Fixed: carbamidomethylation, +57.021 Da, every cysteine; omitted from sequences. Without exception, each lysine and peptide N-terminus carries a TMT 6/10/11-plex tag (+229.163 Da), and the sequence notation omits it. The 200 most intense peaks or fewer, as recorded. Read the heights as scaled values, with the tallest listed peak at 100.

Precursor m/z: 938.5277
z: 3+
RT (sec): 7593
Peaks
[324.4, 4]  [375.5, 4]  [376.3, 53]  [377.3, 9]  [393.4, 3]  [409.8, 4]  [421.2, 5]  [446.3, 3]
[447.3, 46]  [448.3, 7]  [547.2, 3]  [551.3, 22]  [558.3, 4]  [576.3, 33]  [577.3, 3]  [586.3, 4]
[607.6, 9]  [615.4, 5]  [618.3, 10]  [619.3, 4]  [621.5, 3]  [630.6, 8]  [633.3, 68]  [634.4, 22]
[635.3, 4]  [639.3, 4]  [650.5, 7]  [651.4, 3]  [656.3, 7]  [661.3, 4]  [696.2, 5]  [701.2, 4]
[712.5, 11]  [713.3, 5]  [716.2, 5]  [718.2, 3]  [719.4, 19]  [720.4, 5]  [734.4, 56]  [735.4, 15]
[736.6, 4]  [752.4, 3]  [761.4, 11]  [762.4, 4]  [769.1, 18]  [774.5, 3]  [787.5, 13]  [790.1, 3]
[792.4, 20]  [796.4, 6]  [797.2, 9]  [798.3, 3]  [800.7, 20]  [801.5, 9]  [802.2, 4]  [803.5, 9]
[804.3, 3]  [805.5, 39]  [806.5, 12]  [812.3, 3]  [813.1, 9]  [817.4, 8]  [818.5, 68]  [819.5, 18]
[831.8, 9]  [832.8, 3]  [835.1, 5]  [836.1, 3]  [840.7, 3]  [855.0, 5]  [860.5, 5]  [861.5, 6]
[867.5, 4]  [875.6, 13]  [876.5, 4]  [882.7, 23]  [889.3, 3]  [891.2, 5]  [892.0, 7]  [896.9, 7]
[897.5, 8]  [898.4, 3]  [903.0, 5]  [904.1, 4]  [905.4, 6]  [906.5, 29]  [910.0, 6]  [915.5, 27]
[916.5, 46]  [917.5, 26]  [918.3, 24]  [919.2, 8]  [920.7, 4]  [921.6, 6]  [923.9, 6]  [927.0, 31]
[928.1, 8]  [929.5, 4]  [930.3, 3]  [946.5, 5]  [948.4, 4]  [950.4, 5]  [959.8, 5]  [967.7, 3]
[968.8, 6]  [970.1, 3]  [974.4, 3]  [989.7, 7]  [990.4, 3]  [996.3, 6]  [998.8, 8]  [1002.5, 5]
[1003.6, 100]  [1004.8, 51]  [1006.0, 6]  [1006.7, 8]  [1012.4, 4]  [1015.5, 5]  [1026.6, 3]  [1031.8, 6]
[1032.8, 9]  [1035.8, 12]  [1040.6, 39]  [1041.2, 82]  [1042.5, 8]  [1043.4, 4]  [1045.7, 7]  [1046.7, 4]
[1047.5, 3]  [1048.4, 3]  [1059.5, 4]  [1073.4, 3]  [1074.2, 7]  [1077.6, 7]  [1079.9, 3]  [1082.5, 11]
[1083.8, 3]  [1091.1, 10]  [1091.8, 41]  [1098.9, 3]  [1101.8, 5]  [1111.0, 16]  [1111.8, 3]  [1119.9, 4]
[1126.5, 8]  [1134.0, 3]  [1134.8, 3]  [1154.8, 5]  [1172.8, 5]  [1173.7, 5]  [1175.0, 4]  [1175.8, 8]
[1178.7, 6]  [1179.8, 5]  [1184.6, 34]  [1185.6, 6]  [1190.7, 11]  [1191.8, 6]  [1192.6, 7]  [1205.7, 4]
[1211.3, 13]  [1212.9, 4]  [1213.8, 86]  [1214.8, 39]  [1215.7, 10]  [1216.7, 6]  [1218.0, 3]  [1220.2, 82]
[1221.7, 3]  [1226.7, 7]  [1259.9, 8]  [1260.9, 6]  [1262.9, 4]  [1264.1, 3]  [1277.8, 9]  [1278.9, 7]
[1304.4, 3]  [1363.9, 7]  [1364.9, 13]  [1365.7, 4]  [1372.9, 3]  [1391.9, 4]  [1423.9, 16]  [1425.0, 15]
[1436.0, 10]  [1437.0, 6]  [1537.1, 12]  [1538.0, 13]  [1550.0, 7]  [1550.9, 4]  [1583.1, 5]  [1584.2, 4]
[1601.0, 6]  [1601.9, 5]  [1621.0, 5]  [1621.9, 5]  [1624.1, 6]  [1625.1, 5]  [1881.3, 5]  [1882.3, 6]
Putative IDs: {"TDTATVGQPLPILSGTVQATGEAK": "99%"}
Formula: C117[13C]8H211N29[15N]2O41 | Precursor error: +0.9 ppm | Share of listed intensity explained: 51% | Source protein: Xanthine dehydrogenase (PAPYR_3035, A0ABQ8USU5) | Protein positions: 571-594 | Taxon: Paratrimastix pyriformis | Neutral mass: 2812.561 Da | Order not fixed by the main ion series: T1-D2, P9-L10, P11-I12, G15-Q18
Assignments:
- 376.3: y1
- 447.3: y2
- 576.3: y3
- 633.3: y4
- 734.4: y5
- 805.5: y6
- 1190.7: y10
- 1277.8: y11
- 1601.0: y14
- 906.5: y16(2+)
- 970.1: y17(2+)
- 446.3: b2
- 547.2: b3
- 618.3: b4
- 719.4: b5
- 818.5: b6
- 875.6: b7
- 1003.6: b8
- 1213.8: b10
- 607.6: b10(2+)
- 1423.9: b12
- 712.5: b12(2+)
- 769.1: b13(2+)
- 1040.6: b19(2+)
- 1091.1: b20(2+)
- 615.4: y4-H2O
- 787.5: y6-H2O
- 915.5: y7-H2O
- 916.5: y7-NH3
- 803.5: b14-H2O(2+)
- 882.7: b16-H2O(2+)
- 1184.6: y22(2+) or b22(2+)
- 377.3: y1 13C
- 448.3: y2 13C
- 577.3: y3 13C
- 619.3: b4 13C
- 634.4: y4 13C
- 720.4: b5 13C
- 735.4: y5 13C
- 806.5: y6 13C
- 819.5: b6 13C
- 876.5: b7 13C
- 917.5: y7-NH3 13C
- 1004.8: b8 13C
- 1191.8: y10 13C
- 1214.8: b10 13C
- 1278.9: y11 13C
- 1425.0: b12 13C
- 1601.9: y14 13C

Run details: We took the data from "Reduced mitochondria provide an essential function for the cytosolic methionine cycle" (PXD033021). The analysed material came from Paratrimastix pyriformis. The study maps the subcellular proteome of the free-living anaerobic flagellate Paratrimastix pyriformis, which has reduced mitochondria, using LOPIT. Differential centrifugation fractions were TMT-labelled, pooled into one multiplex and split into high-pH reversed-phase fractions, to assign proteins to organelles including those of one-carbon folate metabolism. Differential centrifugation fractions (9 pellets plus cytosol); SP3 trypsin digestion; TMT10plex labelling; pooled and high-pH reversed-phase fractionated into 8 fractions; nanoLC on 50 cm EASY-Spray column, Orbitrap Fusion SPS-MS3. Recorded for this sample: material: cells; tmt channels: differential centrifugation subcellular fractions (LOPIT). The enzyme used for digestion was trypsin. Setup: Orbitrap Fusion, CID. Low-resolution MS/MS; allow 0.5 m/z on fragment masses.